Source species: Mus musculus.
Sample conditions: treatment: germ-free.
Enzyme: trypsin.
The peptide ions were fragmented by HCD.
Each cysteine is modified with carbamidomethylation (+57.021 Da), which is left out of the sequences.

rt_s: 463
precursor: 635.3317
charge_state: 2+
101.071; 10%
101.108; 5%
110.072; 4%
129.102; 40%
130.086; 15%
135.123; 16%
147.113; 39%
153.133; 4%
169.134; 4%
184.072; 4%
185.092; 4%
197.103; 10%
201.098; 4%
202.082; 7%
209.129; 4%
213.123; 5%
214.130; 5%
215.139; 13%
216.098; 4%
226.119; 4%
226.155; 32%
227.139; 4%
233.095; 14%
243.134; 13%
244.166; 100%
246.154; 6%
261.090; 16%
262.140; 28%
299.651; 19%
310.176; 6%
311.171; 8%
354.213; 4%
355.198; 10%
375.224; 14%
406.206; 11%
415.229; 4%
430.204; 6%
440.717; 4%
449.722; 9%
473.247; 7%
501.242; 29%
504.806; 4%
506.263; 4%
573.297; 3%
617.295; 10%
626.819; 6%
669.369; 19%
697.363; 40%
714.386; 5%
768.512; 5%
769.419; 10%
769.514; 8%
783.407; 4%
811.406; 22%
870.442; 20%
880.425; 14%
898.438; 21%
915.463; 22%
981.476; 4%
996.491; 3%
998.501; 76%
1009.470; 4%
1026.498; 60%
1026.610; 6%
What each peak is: 101.071 = immonium Q; 101.108 = immonium K; 129.102 = y1-H2O; 130.086 = y1-NH3; 147.113 = y1; 184.072 = int. NS-H2O; 197.103 = b2-NH3; 202.082 = int. NS; 214.130 = b2; 216.098 = int. SQ; 226.119 = int. QP; 226.155 = y2-H2O; 227.139 = y2-NH3; 244.166 = y2; 299.651 = b6++; 311.171 = int. PVN; 354.213 = y3-H2O; 355.198 = y3-NH3; 406.206 = b8++; 430.204 = b4; 440.717 = b9-H2O++; 449.722 = b9++; 473.247 = a5; 501.242 = b5; 573.297 = y5; 626.819 = p-NH3++; 669.369 = a7; 697.363 = b7; 769.419 = y7; 783.407 = a8; 811.406 = b8; 870.442 = a9; 880.425 = b9-H2O; 898.438 = b9; 998.501 = a10; 1009.470 = b10-NH3; 1026.498 = b10
Matches:
* GRESAPVNSQPK | 99%
Modified residues: none
Formula: C52H88N18O19
Share of listed intensity explained: 75%
Bonds covered: 9 of 11
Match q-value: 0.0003
Protein: Breast carcinoma-amplified sequence 1 homolog (Bcas1, Q80YN3)
Organism: Mus musculus